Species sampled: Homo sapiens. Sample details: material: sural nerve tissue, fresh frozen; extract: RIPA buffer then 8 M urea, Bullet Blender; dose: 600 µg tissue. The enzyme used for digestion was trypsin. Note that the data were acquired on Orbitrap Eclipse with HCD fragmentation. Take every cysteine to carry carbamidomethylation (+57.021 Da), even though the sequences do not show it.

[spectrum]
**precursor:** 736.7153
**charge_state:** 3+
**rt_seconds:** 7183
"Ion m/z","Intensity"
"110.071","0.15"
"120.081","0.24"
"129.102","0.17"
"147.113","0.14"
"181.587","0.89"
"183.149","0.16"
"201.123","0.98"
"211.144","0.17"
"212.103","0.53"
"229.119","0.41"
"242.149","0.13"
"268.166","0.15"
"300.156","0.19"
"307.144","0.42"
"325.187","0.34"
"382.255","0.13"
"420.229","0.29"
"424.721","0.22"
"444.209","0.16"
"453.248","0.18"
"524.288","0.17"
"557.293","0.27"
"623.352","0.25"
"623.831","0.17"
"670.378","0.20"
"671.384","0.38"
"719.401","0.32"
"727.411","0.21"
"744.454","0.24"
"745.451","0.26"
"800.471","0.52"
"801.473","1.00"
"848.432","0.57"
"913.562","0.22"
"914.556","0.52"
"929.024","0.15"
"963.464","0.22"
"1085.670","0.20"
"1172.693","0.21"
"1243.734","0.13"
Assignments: 147.113 is y1, 420.229 is y3, 848.432 is y7, 424.721 is y7(2+), 963.464 is y8, 129.102 is y1-H2O, 120.081 is imm F
Possible sequences:
#1 LAALQFSSSVQIDPPFSSWK	60%
Probable second peptide in the scan: DIASGLIGPLIICK [z=2] - 229.119 is b2, 300.156 is b3, 307.144 is y2, 444.209 is b5, 557.293 is b6, 670.378 is b7, 800.471 is y7, 913.562 is y8